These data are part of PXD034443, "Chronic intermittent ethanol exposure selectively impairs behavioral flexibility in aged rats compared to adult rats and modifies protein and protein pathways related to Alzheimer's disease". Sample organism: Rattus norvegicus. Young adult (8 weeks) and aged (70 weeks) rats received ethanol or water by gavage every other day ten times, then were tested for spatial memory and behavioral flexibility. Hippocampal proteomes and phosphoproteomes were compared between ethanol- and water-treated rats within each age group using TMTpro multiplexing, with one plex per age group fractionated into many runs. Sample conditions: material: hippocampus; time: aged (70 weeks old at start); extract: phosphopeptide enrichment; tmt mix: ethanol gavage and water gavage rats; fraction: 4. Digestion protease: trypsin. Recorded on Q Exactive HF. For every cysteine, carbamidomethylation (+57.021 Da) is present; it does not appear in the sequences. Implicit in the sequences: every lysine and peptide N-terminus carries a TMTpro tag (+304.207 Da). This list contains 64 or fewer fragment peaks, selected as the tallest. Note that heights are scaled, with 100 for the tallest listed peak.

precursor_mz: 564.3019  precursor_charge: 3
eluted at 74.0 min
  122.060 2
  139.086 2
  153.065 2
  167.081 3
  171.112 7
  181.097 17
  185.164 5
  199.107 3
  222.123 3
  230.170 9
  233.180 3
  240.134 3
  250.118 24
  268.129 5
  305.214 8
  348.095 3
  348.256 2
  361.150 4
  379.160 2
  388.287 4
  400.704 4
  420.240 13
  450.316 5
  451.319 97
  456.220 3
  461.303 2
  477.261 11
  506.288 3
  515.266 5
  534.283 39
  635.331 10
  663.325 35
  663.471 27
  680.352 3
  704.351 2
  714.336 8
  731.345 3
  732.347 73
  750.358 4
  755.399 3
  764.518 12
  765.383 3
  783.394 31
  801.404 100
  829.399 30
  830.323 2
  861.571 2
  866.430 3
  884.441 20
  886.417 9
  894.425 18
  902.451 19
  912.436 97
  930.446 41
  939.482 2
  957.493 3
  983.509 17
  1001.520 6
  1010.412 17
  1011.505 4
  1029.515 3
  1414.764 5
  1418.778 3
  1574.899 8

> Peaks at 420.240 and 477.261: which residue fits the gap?
It works out to 57.021, which fits glycine (G) (residue mass 57.021).

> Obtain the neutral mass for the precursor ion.
1689.884 Da = 3 × (m/z − 1.00728).

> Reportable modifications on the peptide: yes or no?
The answer is yes: phosphorylation on S5.

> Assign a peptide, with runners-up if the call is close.
DGGES[+79.9663]PTVLK (0.99)

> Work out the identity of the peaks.
int(PT-CO) at 171.11; int(PT-H2O) at 181.10; int(PT) at 199.11; intact tag at 305.21; b1 at 420.24; y1 at 451.32; b2 at 477.26; a3 at 506.29; b3 at 534.28; a4 at 635.33; b4 at 663.33; y3 at 663.47; b5-H3PO4 at 732.35; y4 at 764.52; b6-H3PO4 at 829.40; b5 at 830.32; y5 at 861.57; b7-H3PO4 at 930.45; b7-H2O at 1010.41; b8-H3PO4 at 1029.52

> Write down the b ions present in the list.
b1, b2, b3, b4 and b5.

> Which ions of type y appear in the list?
y1, y3, y4 and y5.

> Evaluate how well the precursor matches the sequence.
Calculated m/z: 564.3018; error: +0.2 ppm.

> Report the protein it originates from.
Organic cation/carnitine transporter 2 (Slc22a5, O70594), residues 544 to 553.